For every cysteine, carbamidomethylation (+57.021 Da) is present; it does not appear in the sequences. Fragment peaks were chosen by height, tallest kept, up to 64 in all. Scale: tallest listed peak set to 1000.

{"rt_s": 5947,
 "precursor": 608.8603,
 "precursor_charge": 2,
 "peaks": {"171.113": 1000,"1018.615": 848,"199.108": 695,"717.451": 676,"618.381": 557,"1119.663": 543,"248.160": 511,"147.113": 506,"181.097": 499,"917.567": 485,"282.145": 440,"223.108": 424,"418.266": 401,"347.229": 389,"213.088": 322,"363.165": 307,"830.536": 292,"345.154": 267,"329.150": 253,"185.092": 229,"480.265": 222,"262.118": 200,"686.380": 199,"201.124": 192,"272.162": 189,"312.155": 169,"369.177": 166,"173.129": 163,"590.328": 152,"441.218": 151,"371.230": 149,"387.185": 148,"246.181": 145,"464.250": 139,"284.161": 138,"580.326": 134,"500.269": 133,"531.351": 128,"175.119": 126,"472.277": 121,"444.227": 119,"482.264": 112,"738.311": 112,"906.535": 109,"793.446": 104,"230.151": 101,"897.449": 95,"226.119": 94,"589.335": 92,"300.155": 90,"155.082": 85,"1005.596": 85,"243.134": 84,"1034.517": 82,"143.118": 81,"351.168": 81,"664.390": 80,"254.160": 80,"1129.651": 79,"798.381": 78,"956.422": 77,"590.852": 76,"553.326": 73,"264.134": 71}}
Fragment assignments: 171.113: a2, 1018.615: y10, 199.108: b2, 717.451: y7, 618.381: y6, 1119.663: y11, 248.160: y2, 147.113: y1, 181.097: b2-H2O, 917.567: y9, 282.145: b3-H2O, 418.266: y4, 347.229: y3, 830.536: y8, 201.124: internal-SL, 272.162: a3, 369.177: b4-H2O, 173.129: internal-SL-CO, 371.230: internal-VSIA, 387.185: b4, 500.269: b5, 531.351: y5, 472.277: a5, 482.264: b5-H2O, 230.151: y2-H2O, 300.155: b3
Proposed peptide: PTTSLVSIAVTK
Certainty: high
Mass error: -1.2 ppm
Explained intensity: 64%
Bond coverage: 11 of 11
From protein: Alpha-aminoadipic semialdehyde dehydrogenase (Aldh7a1, Q64057)
Specificity: one end was not made by the enzyme

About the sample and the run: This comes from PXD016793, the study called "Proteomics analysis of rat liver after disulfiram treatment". The origin of the sample is Rattus norvegicus. Conditions of this sample: strain: Sprague-Dawley; material: liver; treatment: disulfiram; dose: 100 mg/kg body weight; medium: standard diet; time: 12 weeks. Proteins were subjected to digestion with trypsin. Instrument = Q Exactive; fragmentation = HCD.